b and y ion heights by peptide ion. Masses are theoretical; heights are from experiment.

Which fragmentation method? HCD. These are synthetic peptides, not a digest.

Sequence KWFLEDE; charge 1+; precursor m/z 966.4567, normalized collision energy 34
148.060 : 24 [y1], 263.087 : 40 [y2], 315.182 : 100 [b2], 392.130 : 28 [y3]
462.250 : 98 [b3], 505.214 : 46 [y4], 575.334 : 62 [b4], 652.282 : 22 [y5]
704.377 : 41 [b5], 819.404 : 39 [b6], 838.362 : 8 [y6]

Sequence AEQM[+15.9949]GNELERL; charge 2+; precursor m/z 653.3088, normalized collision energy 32
132.102 : 4 [y1], 201.087 : 26 [b2], 288.203 : 25 [y2], 329.146 : 22 [b3]
417.246 : 25 [y3], 476.181 : 6 [b4], 489.240 : 3 [y8++], 530.330 : 33 [y4]
553.269 : 11 [y9++], 587.761 : 1 [b10++], 647.245 : 2 [b6], 659.372 : 22 [y5]
773.415 : 16 [y6], 776.288 : 2 [b7], 830.437 : 100 [y7], 977.472 : 50 [y8]
1105.531 : 19 [y9]

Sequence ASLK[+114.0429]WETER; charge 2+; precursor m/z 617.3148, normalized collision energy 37
159.076 : 5 [b2], 175.119 : 18 [y1], 304.162 : 4 [y2], 405.209 : 18 [y3]
481.738 : 6 [y6++], 514.298 : 2 [b4], 534.252 : 30 [y4], 538.280 : 1 [y7++]
720.331 : 100 [y5], 962.469 : 32 [y6], 1075.553 : 9 [y7], 1162.585 : 2 [y8]

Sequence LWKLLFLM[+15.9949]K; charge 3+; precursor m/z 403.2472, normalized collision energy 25
147.113 : 7 [y1], 277.654 : 9 [y4++], 294.148 : 17 [y2], 300.171 : 10 [b2]
327.721 : 3 [b5++], 334.196 : 2 [y5++], 401.255 : 1 [b6++], 407.232 : 27 [y3]
428.266 : 9 [b3], 454.786 : 30 [y7++], 541.350 : 16 [b4], 547.825 : 100 [y8++]
554.301 : 39 [y4], 654.434 : 6 [b5], 667.385 : 20 [y5], 780.469 : 47 [y6]
801.502 : 6 [b6], 908.564 : 6 [y7]

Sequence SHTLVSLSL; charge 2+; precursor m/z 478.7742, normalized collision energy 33
110.071 : 5 [immonium H], 132.102 : 73 [y1], 219.134 : 100 [y2], 225.098 : 45 [b2]
313.169 : 2 [b6++], 326.146 : 42 [b3], 332.218 : 1 [y3], 413.227 : 3 [b8++]
439.230 : 41 [b4], 538.298 : 41 [b5], 625.330 : 42 [b6], 738.414 : 8 [b7]
825.446 : 5 [b8]